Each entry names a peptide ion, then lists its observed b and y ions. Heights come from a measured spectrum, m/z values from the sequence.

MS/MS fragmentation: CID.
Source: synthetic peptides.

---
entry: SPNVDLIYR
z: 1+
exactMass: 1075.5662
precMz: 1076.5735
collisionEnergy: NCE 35
mz_array: [338.182, 398.203, 451.266, 513.230, 564.350, 626.314, 679.377, 739.398, 778.446, 892.489, 902.462, 989.541]
intensity_array: [2, 1, 3, 4, 100, 8, 4, 10, 4, 22, 4, 4]
ion: ["y2+", "b4+", "y3+", "b5+", "y4+", "b6+", "y5+", "b7+", "y6+", "y7+", "b8+", "y8+"]

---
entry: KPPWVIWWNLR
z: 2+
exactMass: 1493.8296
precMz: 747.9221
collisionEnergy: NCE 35
mz_array: [226.155, 288.203, 304.681, 323.208, 402.246, 444.248, 454.263, 509.287, 547.303, 588.325, 604.324, 608.355, 635.348, 660.866, 683.875, 721.440, 774.405, 887.489, 907.519, 986.557, 1093.598, 1172.636, 1207.641, 1269.689, 1320.725, 1366.742]
intensity_array: [2, 1, 1, 1, 2, 1, 1, 1, 1, 3, 11, 3, 7, 3, 100, 5, 5, 7, 2, 5, 1, 4, 1, 13, 1, 2]
ion: ["b2+", "y2+", "b5++", "b3+", "y3+", "y6++", "b7++", "b4+", "b8++", "y4+", "b9++", "b5+", "y9++", "b10++", "y10++", "b6+", "y5+", "y6+", "b7+", "y7+", "b8+", "y8+", "b9+", "y9+", "b10+", "y10+"]

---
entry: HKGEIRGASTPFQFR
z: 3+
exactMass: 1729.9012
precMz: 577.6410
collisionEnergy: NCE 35
mz_array: [175.119, 226.616, 266.161, 283.158, 299.161, 322.187, 323.183, 347.687, 361.209, 389.720, 398.211, 425.238, 441.727, 450.246, 452.225, 468.754, 505.756, 519.278, 567.804, 583.807, 597.314, 640.349, 641.339, 694.367, 704.870, 705.368, 721.410, 733.381, 778.902, 795.415, 797.428, 849.469, 882.447, 936.501, 953.484, 1010.505, 1037.549, 1166.607, 1279.691, 1281.670]
intensity_array: [1, 1, 13, 1, 1, 1, 1, 4, 3, 1, 1, 2, 1, 2, 17, 2, 1, 3, 1, 2, 3, 84, 65, 16, 5, 16, 1, 6, 8, 2, 100, 1, 3, 1, 1, 7, 1, 1, 1, 1]
ion: ["y1+", "b4++", "b2+", "b5++", "y4++", "y2+", "b3+", "y5++", "b6++", "b7++", "y6++", "b8++", "y7++", "y3+", "b4+", "b9++", "y9++", "b10++", "b11++", "y10++", "y4+", "y11++", "b12++", "y5+", "y12++", "b13++", "b6+", "y13++", "b14++", "y6+", "y14++", "b8+", "y7+", "b9+", "y8+", "y9+", "b10+", "y10+", "y11+", "b12+"]

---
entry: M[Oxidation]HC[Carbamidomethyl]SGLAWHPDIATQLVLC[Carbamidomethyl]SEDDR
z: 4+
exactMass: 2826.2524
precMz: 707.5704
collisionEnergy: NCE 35
mz_array: [203.090, 223.070, 266.586, 267.611, 285.102, 290.146, 295.096, 366.153, 387.157, 391.143, 405.173, 445.132, 447.685, 474.541, 480.197, 497.219, 498.220, 532.164, 534.215, 574.589, 597.253, 617.790, 621.247, 623.632, 654.766, 668.314, 702.270, 736.345, 760.375, 765.355, 781.278, 848.393, 861.380, 866.415, 894.080, 894.362, 917.922, 959.386, 993.431, 1023.998, 1063.502, 1104.013, 1106.515, 1147.529, 1193.498, 1269.564]
intensity_array: [1, 2, 1, 1, 2, 6, 2, 1, 2, 10, 10, 7, 23, 6, 2, 5, 9, 1, 23, 19, 9, 9, 35, 10, 16, 5, 3, 16, 6, 17, 62, 8, 52, 10, 57, 57, 100, 8, 15, 16, 1, 1, 4, 3, 1, 6]
ion: ["y3++", "b3++", "b4++", "y4++", "b2+", "y2+", "b5++", "b9+++", "b7++", "y6++", "y3+", "b3+", "y7++", "b12+++", "b8++", "y8++", "b13+++", "b4+", "y4+", "b15+++", "b10++", "y10++", "y5+", "y16+++", "b11++", "y11++", "b6+", "b19+++", "y13++", "b20+++", "y6+", "y22+++", "b15++", "y15++", "y23+++", "y7+", "b16++", "b8+", "y8+", "b18++", "y18++", "b19++", "y9+", "b20++", "b10+", "b22++"]